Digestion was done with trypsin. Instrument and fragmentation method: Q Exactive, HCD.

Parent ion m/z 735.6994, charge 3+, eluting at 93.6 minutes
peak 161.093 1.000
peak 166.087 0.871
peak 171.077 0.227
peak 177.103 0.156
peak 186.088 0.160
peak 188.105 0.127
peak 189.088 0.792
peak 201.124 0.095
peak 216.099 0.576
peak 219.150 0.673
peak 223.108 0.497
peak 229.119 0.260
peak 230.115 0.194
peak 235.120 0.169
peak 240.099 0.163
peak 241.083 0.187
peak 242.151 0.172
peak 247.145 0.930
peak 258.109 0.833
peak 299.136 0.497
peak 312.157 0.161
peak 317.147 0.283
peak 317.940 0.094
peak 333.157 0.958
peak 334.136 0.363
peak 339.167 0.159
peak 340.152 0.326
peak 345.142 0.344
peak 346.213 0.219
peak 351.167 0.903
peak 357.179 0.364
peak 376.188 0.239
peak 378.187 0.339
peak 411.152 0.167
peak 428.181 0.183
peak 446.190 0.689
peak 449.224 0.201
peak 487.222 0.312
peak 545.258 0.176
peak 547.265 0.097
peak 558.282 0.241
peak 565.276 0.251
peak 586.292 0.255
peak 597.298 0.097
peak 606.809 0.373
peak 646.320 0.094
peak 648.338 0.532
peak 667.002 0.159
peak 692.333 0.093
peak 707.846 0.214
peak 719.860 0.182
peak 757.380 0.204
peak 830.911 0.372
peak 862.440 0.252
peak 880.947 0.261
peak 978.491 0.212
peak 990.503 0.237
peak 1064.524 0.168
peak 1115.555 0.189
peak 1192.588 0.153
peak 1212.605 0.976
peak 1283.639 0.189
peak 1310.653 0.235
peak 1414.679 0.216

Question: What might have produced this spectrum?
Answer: TSQEVFVMAPHSKDPSIQGF - secure, 99%

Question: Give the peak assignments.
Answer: {"a2": 161.093, "y1": 166.087, "b2-H2O": 171.077, "int(QG)": 186.088, "int(SQ-CO)": 188.105, "b2": 189.088, "int(SI)": 201.124, "int(SQ)": 216.099, "int(VF-CO)": 219.150, "y2": 223.108, "int(EV)": 229.119, "int(QE-CO)": 230.115, "int(PH)": 235.120, "int(QE-H2O)": 240.099, "int(IQ)": 242.151, "int(VF)": 247.145, "int(QE)": 258.109, "b3-H2O": 299.136, "b3": 317.147, "y3-H2O": 333.157, "int(QEV-H2O)": 339.167, "int(SQE)": 345.142, "int(VFV)": 346.213, "y3": 351.167, "int(QEV)": 357.179, "int(EVF)": 376.188, "int(FVM)": 378.187, "b4-H2O": 428.181, "b4": 446.190, "int(FVMA)": 449.224, "b5": 545.258, "y10(2+)": 558.282, "int(PHSKD)": 565.276, "y11(2+)": 606.809, "y6": 648.338, "b6": 692.333, "y13(2+)": 707.846, "y14(2+)": 757.380, "y15(2+)": 830.911, "y9": 978.491, "y10": 1115.555, "y11": 1212.605, "y12": 1283.639, "y13": 1414.679}

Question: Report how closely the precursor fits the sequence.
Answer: The theoretical value, m/z 735.6930, yields a relative error of +8.7 ppm.

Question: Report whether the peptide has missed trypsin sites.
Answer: 1 altogether: after K13.

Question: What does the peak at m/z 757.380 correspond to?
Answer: m/z 757.380 is labelled y14(2+), which refers to the last 14 residues (VMAPHSKDPSIQGF), charge 2+.

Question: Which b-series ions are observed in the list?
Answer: b2, b3, b4, b5 and b6.